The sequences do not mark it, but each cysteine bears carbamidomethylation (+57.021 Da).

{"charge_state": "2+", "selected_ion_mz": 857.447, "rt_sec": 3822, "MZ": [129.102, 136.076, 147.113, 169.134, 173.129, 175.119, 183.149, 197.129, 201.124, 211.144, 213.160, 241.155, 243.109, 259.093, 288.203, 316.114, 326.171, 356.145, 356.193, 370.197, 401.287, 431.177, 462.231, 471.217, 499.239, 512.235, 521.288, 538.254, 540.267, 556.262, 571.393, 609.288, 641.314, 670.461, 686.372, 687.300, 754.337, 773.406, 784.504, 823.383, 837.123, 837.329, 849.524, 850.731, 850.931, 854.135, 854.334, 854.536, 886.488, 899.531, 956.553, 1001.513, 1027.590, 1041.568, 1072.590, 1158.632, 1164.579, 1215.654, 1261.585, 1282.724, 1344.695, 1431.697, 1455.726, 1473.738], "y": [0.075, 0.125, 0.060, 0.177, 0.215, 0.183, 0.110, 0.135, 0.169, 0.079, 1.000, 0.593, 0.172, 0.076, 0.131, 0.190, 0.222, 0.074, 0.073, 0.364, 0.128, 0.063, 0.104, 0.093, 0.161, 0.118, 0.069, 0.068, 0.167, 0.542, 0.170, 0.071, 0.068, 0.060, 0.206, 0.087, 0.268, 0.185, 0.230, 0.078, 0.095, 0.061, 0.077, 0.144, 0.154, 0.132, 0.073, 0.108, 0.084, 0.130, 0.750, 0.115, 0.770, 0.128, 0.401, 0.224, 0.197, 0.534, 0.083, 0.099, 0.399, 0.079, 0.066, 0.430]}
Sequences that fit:
1. (+26.02)-TLEEGMAGDNVGLLLR [moderate]
Measured neutral mass: 1712.879 Da
Ions assigned:
213.160  a(2)
1027.590  y(10)
956.553  y(9)
241.155  b(2)
556.262  b(5)
1215.654  y(12)
1473.738  y(14)
1344.695  y(13)
370.197  b(3)
784.504  y(7)
1158.632  y(11)
316.114  int(EEG)
175.119  y(1)
571.393  y(5)
499.239  b(4)
288.203  y(2)
899.531  y(8)
401.287  y(3)
687.300  b(6)
259.093  int(EE)
538.254  b(5)-H2O
1455.726  y(14)-H2O
670.461  y(6)

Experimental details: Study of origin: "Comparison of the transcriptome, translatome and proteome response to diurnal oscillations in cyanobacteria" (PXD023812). The sample under study is from Synechocystis sp. PCC 6803 substr. GT-I. Conditions of this sample: strain: PCC 6803 substrain GT-I; material: cells; medium: BG-11; setting: turbidostat photobioreactor, artificial day-night light regime, 7% CO2. The digest was prepared with trypsin. The fragmentation method was HCD, and the measurements were made on Q Exactive HF.